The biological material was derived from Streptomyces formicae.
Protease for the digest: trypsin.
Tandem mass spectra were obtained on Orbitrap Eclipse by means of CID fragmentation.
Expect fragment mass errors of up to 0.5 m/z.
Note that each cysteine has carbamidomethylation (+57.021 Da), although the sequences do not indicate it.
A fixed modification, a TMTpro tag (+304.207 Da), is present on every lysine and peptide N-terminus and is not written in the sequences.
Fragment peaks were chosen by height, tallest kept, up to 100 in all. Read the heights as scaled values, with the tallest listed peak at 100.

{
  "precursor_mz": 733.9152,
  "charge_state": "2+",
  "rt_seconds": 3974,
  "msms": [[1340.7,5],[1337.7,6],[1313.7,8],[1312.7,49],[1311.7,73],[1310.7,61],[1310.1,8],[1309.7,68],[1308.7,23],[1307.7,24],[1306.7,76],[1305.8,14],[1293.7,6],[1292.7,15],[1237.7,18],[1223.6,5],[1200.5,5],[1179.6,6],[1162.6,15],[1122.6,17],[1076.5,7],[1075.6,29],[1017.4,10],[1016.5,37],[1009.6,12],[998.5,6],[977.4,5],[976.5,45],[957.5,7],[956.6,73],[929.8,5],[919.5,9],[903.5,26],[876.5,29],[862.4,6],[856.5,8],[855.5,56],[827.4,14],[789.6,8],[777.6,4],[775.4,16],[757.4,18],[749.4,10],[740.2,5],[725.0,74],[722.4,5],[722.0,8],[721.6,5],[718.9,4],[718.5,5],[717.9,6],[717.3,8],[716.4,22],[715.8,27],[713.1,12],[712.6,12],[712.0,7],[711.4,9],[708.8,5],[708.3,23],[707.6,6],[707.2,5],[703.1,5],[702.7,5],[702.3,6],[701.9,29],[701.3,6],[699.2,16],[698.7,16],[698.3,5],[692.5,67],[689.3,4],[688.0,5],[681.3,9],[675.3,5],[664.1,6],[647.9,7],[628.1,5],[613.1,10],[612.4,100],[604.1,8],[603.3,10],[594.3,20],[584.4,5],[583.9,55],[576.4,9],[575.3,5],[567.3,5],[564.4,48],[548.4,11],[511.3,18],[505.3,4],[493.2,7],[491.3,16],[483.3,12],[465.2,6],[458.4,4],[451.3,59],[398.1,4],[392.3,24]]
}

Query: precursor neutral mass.
1465.816 Da = 2 × (m/z − 1.00728).

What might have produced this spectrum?
SVGGSGPYLGLR
Estimated confidence: almost certain

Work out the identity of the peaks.
458.4 y4, 775.4 y7, 862.4 y8, 919.5 y9, 976.5 y10, 1075.6 y11, 392.3 b1, 491.3 b2, 548.4 b3, 692.5 b5, 749.4 b6, 1009.6 b8, 1122.6 b9, 1179.6 b10, 1292.7 b11, 603.3 y5-H2O, 701.3 y6-NH3, 725.0 p-H2O^2+, 977.4 y10 iso1, 1076.5 y11 iso1, 1293.7 b11 iso1

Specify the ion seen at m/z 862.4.
The ion y8 gives the peak at m/z 862.4; it corresponds to the last 8 residues (SGPYLGLR), charge 1+.